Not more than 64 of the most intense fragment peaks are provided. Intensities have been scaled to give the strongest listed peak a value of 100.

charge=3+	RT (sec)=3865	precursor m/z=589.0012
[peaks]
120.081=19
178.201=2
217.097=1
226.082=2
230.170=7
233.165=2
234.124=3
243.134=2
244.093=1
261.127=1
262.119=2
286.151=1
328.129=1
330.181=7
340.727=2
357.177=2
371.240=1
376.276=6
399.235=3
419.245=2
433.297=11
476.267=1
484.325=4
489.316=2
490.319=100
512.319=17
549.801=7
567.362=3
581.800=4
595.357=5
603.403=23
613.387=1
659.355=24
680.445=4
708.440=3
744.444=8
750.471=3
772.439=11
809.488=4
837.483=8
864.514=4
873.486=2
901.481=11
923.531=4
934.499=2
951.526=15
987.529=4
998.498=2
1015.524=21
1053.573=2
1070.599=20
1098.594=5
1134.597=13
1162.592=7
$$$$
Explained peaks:
Imm-F 120.081
internal-EN-H2O 226.082
tag ion 230.170
internal-NF-CO 234.124
internal-EL 243.134
internal-EN 244.093
internal-LM(ox) 261.127
internal-NF 262.119
b2 286.151
b5^2+ 330.181
internal-LEN 357.177
a3 371.240
y1 376.276
b3 399.235
y2 433.297
a4 484.325
y3 490.319
b4 512.319
b9^2+ 581.800
b5-CH4SO 595.357
y4 603.403
b5 659.355
b6-CH4SO 708.440
a6 744.444
y5 750.471
b6 772.439
b7-CH4SO 837.483
y6 864.514
a7 873.486
b7 901.481
b8-CH4SO 951.526
a8 987.529
b8-NH3 998.498
b8 1015.524
b9-CH4SO 1098.594
a9 1134.597
b9 1162.592
Top candidate: RELLM(ox)LENFIGGK(tmt)
Chance of being right: 0.99
Modified residues: oxidation on M5 and a TMT 6/10/11-plex tag on K13
Molecular formula: C76[13C]4H134N19[15N]O22S
Calculated monoisotopic mass: 1763.9807 Da
Explained intensity: 85%
Backbone bonds with an ion: 11 of 12
Protein match: 2-aminomuconic semialdehyde dehydrogenase (Aldh8a1, Q8BH00)
Taxon: Mus musculus
Neutral mass: 1763.982 Da
Order taken from the database: R1-E2

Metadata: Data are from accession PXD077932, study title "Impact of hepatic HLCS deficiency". The material is from Mus musculus. Conditions of this sample: run type: fraction series; material: liver; genotype: Hlcs floxed; time: 24 h fasted; tmt mix: eGFP-injected control and iCre-injected Hlcs liver knockout; fraction: 5. Proteins were cut into peptides with trypsin. Acquired on Orbitrap Fusion Lumos with HCD.